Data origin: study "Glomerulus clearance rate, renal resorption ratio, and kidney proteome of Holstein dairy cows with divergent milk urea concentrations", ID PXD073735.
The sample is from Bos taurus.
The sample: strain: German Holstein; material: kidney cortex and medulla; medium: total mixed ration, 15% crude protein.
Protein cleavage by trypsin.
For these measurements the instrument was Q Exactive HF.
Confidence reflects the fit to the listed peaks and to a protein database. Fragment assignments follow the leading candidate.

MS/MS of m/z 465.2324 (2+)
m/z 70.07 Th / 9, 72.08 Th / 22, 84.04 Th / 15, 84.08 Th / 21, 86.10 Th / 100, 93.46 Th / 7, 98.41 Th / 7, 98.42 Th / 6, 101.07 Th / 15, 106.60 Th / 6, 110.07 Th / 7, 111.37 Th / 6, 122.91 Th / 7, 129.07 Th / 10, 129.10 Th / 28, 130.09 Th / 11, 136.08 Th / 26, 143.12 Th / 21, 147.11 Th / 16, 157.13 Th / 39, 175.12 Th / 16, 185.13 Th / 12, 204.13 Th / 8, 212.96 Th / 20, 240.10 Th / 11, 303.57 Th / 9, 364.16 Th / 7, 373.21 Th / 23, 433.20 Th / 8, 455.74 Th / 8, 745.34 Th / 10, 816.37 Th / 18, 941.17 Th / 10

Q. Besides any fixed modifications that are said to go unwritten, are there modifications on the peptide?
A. No modification to report.

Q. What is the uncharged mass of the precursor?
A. The value is 928.450 Da, the product of (m/z − 1.00728) and 2.

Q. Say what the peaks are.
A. y1 +K 147.11 | y3 +PE 373.21 | y6 +QED 745.34 | y7 +A 816.37 | b2 +IA 185.13 | y1-H2O 129.10 | y1-NH3 130.09 | y6-H2O++ 364.16 | a2 157.13 | imm(P) 70.07 | imm(E-H2O) 84.04 | imm(K-NH3) 84.08 | imm(L/I) 86.10 | imm(Q) 101.07

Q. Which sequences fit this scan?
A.
1. IAQEDPEK, probability 0.95

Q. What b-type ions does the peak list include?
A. b2.